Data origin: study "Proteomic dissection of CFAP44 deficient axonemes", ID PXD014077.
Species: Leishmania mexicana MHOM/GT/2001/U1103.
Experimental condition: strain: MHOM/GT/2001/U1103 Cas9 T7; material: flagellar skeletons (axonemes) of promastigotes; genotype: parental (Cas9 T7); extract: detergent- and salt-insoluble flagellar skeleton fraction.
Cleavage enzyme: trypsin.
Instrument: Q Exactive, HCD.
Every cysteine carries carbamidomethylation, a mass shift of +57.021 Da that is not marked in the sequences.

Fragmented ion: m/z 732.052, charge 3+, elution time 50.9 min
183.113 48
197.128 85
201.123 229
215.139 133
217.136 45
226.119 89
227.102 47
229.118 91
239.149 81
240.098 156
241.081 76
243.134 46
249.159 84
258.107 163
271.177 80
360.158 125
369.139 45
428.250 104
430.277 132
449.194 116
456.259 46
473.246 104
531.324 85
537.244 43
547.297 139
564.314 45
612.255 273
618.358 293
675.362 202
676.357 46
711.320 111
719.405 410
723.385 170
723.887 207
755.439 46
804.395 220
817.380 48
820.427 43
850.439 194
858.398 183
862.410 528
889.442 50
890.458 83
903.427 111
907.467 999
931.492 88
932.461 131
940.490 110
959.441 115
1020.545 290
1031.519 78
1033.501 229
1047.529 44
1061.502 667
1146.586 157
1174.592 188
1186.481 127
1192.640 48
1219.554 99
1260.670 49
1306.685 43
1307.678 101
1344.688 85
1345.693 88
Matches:
1. VRYQQEQELLGMTSTAAIR, 0.99
Mods: none; Molecular formula: C93H156N28O31S; Bond coverage: 12 of 18; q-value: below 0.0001; Protein match: AAA+ ATPase domain-containing protein (LMXM_13_1520, E9APH6); Organism: Leishmania mexicana; Order not shown by the fragments: V1-Q4, A16-R19
Interpreted peaks:
430.277: y4
531.324: y5
618.358: y6
719.405: y7
850.439: y8
907.467: y9
1020.545: y10
547.297: b4
675.362: b5
804.395: b6
932.461: b7
1061.502: b8
1174.592: b9
1344.688: b11
271.177: y2-NH3
889.442: y9-H2O
239.149: b2-NH3
1033.501: a8
1146.586: a9
215.139: int. EL-CO
240.098: int. QE-H2O
243.134: int. EL
258.107: int. QE
1345.693: b11 isotope